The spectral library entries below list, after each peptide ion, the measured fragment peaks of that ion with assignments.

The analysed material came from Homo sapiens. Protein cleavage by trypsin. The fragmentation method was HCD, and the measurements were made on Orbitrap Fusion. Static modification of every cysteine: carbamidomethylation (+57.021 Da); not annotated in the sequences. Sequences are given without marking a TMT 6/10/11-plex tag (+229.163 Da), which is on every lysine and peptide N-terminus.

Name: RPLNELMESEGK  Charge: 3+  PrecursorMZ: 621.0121
120.0804	81	?
136.0751	152	?
173.1488	69	?
175.1183	143	?
176.1590	79	?
188.1593	83	?
226.2697	98	?
230.1695	999	whole tag
232.1396	153	?
248.1800	248	?
344.2501	92	?
355.7275	81	b4^2
369.2404	73	?
376.2747	417	y1
386.2658	116	b1
406.2519	432	?
420.2494	776	b5^2
433.2963	641	y2
436.2585	76	?
462.7939	213	?
476.7919	411	b6^2
500.7760	79	?
514.7745	109	?
542.3129	208	b7^2
549.3536	94	?
562.3379	236	y3
579.3821	79	b3-NH3
586.6521	255	?
590.6514	160	?
591.3113	78	?
592.8341	84	?
596.3248	328	?
606.8325	198	b8^2
615.0096	68	precursor-H2O^3
615.3427	110	precursor-NH3^3
641.3450	117	b9-H2O^2
649.3695	496	y4
650.3598	191	?
650.8497	70	?
688.3892	80	?
693.4230	81	b4-NH3
712.3831	156	?
760.3974	122	y5-H2O
778.4136	327	y5
783.4199	176	?
807.4142	71	?
807.9118	84	?
811.4998	96	a5
812.4486	68	?
815.4309	97	?
815.9189	85	?
816.4323	119	?
817.4202	80	?
822.4633	245	b5-NH3
823.4551	67	?
839.4922	235	b5
852.4592	218	?
909.4509	266	y6
935.5452	89	b6-NH3
952.5777	138	b6
1022.5341	73	y7
1055.6227	94	a7
1082.6124	90	?
1083.6204	137	b7
Reliability: 99%

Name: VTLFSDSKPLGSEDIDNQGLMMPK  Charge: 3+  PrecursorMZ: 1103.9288
120.0807	37	imm(F)
173.1497	47	?
175.1187	119	?
175.1567	48	?
188.1592	58	?
226.2634	118	?
230.1698	902	whole tag
248.1803	39	?
301.2431	178	a1
313.2437	43	?
316.2025	67	?
318.2120	37	?
329.2378	247	b1
376.2755	163	y1
386.2591	39	?
430.2861	192	b2
472.3257	46	?
473.3277	999	y2
515.3772	40	a3
543.3695	170	b3
604.3663	189	y3
654.8942	86	?
655.4048	60	?
668.8965	216	b8^2
690.4437	82	b4
735.4081	176	y4
759.9672	58	?
760.4783	36	?
773.9667	85	b10^2
777.4681	42	b5
846.3860	63	?
848.4858	61	y5
892.4967	265	b6
905.5160	131	y6
910.5168	70	b13^2
947.4381	88	?
968.0259	288	b14^2
978.5117	38	?
979.5334	66	b7
996.5530	62	?
1008.5497	51	?
1016.5198	53	?
1024.5748	66	b15^2
1033.5580	64	?
1034.5789	37	?
1043.5490	52	?
1060.5090	93	?
1061.5302	49	?
1082.0852	132	b16^2
1098.2476	40	precursor-NH3^3
1139.1095	47	b17^2
1147.6177	138	y8
1182.6490	36	?
1203.1376	40	b18^2
1209.6349	46	y18^2
1223.1337	37	b19-NH3^2
1231.6611	71	?
1262.6436	43	y9
1288.1835	36	b20^2
1308.7701	39	?
1336.7860	90	b8
1375.7216	42	y10
1491.7731	40	?
1973.9882	44	y16
Reliability: 99%

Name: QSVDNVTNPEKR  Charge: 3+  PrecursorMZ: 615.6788
158.0922	59	y1-NH3
171.0762	85	?
173.1491	68	?
175.1187	399	y1
175.1562	73	?
186.1237	65	?
188.1595	88	?
216.0971	72	internal TN
226.2539	62	?
226.2847	70	?
230.0768	66	internal DN
230.1698	999	whole tag
248.1814	111	?
266.6920	233	y2^2
273.2128	64	?
330.2298	132	a1
358.2271	274	b1
371.2294	104	y4-NH3^2
376.2737	69	?
379.7407	194	y4^2
428.2458	94	y5-NH3^2
436.7534	86	y5^2
445.2601	178	b2
487.2828	73	y6^2
532.3752	115	y2
544.3266	155	b3
584.3439	66	?
585.3309	65	y8-NH3^2
593.8393	378	y8^2
600.3461	60	?
601.3594	92	?
609.6719	62	precursor-H2O^3
610.0056	130	precursor-NH3^3
644.3925	68	y3-NH3
659.3555	550	b4
698.4448	121	?
716.3786	63	?
741.4464	244	y4-NH3
744.4019	160	y11^2
758.4758	180	y4
773.3986	576	b5
802.3829	83	?
808.4314	87	?
835.4434	99	?
835.9430	195	b11^2
836.4345	102	?
843.9615	129	?
844.4536	462	?
844.9542	575	?
855.4825	83	y5-NH3
872.4789	182	b6
929.5045	63	?
956.5269	92	y6-NH3
973.5529	249	y6
1029.5441	70	?
1073.5934	77	?
1087.5533	82	b8
1186.6689	75	y8
1301.6892	77	y9
1313.6458	63	b10
1487.7878	87	y11
1530.7661	117	?
1534.7942	71	?
1536.7758	64	?
Reliability: 99%

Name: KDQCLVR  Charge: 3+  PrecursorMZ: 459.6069
133.0427	140	imm(C(cam))
136.0759	49	?
142.0974	49	?
158.0923	186	y1-NH3
173.1490	61	?
175.0882	39	?
175.1185	999	y1
188.1586	63	?
226.2708	214	?
230.1691	506	whole tag
247.1960	46	?
248.1804	140	?
272.0687	49	?
274.1229	45	?
274.1874	41	y2
280.2201	121	?
294.2167	54	b1^2
315.7370	160	?
342.7137	43	?
344.2110	55	?
351.7295	614	b2^2
359.2123	45	?
376.2751	113	?
387.2704	68	y3
403.7609	52	?
415.7590	372	b3^2
424.2748	121	?
450.2711	211	?
453.9400	40	?
471.3139	54	?
473.7611	44	?
481.7781	460	?
495.7748	694	b4^2
510.7866	47	?
538.3179	441	?
544.3229	48	?
545.3264	101	?
547.3132	103	?
551.8143	59	?
552.3117	227	b5^2
565.3414	57	?
574.3277	100	?
587.8506	58	?
601.3350	59	?
601.8430	151	?
603.3348	69	?
609.8452	238	?
610.3430	901	?
625.3467	57	?
658.3433	106	?
675.3594	395	y5
762.4744	81	?
765.4750	59	?
790.3877	122	y6
920.5198	45	?
990.5341	65	b4
1045.5378	58	?
1046.5167	46	?
1050.5293	42	?
1060.5553	97	?
1062.5491	225	?
1066.5671	128	?
1067.5837	76	?
1068.5684	152	?
Reliability: 99%